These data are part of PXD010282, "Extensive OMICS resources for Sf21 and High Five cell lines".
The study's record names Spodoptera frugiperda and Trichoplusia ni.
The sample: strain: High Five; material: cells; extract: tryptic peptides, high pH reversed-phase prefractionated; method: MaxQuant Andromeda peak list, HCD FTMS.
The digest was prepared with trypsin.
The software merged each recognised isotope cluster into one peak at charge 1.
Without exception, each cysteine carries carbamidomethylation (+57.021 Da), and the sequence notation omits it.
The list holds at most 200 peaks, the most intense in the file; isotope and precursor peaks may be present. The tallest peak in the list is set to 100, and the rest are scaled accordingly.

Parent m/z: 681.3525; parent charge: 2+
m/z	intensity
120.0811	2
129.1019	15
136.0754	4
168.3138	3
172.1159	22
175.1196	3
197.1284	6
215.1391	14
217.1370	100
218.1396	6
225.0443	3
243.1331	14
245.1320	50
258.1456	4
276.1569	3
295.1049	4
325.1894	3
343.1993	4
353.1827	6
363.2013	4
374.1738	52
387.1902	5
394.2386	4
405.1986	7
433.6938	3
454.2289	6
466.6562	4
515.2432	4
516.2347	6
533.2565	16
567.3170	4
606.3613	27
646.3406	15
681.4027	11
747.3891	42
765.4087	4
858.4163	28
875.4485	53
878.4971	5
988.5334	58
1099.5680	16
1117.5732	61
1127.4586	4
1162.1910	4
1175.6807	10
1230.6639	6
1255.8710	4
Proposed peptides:
* MLEIQTLQEEK: 99%
Formula: C58H100N14O21S
Error: -0.3 ppm
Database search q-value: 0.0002
Protein: Centromere-associated protein E-like isoform X1 (LOC113505257, A0A7E5WSC0)
Protein positions: 471-481
Species: Trichoplusia ni
Precursor neutral mass: 1360.690 Da
Annotation:
276.1569	y2
405.1986	y3
533.2565	y4
646.3406	y5
747.3891	y6
875.4485	y7
988.5334	y8
1117.5732	y9
1230.6639	y10
245.1320	b2
374.1738	b3
129.1019	y1-H2O
258.1456	y2-H2O
387.1902	y3-H2O
515.2432	y4-H2O
516.2347	y4-NH3
858.4163	y7-NH3
1099.5680	y9-H2O
217.1370	a2
197.1284	internal TL-H2O
215.1391	internal TL
243.1331	internal LE
325.1894	internal IQT-H2O
343.1993	internal IQT
218.1396	a2 iso1